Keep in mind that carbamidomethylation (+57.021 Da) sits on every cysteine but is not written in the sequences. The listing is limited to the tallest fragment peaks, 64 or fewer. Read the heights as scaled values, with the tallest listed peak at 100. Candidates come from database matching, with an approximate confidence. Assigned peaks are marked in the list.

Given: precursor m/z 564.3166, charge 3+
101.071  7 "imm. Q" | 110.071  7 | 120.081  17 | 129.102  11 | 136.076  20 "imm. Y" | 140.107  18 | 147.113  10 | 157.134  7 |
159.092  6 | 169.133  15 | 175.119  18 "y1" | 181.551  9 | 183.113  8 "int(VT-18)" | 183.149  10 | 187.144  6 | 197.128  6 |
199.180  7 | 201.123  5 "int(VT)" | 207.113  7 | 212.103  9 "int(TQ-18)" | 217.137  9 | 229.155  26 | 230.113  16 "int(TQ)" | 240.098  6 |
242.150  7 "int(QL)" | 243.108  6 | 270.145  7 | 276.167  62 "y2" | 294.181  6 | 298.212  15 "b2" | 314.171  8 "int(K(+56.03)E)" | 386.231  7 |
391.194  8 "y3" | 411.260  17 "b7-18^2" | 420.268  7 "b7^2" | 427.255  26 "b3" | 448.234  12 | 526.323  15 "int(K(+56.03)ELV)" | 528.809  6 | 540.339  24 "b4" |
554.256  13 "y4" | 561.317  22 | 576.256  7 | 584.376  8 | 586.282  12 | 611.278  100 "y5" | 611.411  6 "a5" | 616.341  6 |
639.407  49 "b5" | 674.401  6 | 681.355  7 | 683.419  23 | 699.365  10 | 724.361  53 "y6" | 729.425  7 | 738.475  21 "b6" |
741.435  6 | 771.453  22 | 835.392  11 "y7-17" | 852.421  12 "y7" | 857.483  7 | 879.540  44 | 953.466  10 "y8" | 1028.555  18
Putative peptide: IK(+56.03)ELVVTQLGYDTR [probable, 85%]; alternatively another sequence or form [outside chance, 15%]
Modified residues: propionylation on K2 | Molecular formula: C76H127N19O24 | Theoretical neutral mass: 1689.9301 Da | Mass error: -1.3 ppm | Matched intensity: 56% | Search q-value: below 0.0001 | From protein: ATP-dependent 6-phosphofructokinase, platelet type (PFKP, Q01813) | Position in protein: 288-301 | Organism: Homo sapiens | Neutral mass: 1689.928 Da

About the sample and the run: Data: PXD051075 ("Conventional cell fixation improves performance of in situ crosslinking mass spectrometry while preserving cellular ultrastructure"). The study's record names Escherichia coli and Homo sapiens. Sample conditions: strain: A549; material: cells; treatment: no fixation; dose: 1 mM labeling reagent; time: 30 min labeling; medium: Ham's F-12K with 10% FBS. Proteins were digested with trypsin. The fragmentation method was HCD, and the measurements were made on Orbitrap Eclipse.